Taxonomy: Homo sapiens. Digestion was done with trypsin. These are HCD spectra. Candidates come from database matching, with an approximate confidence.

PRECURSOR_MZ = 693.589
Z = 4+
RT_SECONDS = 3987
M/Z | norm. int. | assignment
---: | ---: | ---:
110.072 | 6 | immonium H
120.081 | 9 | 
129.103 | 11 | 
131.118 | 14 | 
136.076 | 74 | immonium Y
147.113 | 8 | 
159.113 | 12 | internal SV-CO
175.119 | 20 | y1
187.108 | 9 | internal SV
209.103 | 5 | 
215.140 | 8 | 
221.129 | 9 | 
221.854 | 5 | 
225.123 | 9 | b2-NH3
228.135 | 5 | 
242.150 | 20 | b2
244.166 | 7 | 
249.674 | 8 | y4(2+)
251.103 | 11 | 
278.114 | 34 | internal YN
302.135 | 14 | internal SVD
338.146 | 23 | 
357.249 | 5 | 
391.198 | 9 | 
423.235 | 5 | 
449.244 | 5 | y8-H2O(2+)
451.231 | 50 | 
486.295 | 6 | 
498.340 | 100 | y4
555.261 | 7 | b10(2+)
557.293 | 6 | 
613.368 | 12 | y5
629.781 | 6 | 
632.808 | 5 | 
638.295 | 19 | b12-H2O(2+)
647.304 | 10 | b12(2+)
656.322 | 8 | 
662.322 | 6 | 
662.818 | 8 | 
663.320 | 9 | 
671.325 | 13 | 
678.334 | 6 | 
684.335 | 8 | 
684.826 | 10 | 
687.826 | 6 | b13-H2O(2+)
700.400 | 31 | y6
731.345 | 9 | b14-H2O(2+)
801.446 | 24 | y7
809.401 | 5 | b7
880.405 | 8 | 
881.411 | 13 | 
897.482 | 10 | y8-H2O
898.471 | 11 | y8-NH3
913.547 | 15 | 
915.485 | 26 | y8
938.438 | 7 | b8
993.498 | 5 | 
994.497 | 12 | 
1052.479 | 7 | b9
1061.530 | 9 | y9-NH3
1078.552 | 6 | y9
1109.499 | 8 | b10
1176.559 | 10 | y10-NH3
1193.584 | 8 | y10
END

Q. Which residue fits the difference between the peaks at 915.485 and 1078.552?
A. Subtraction gives 163.067, which matches the residue mass of tyrosine (Y) (163.063).

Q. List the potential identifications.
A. IQGMEHLENGPSVSVDYNTSDPLIR 99%

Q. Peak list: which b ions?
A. b2, b7, b8, b9, b10 and b12.

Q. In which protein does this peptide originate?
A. Tensin-1 (TNS1, Q9HBL0), residues 436 to 460.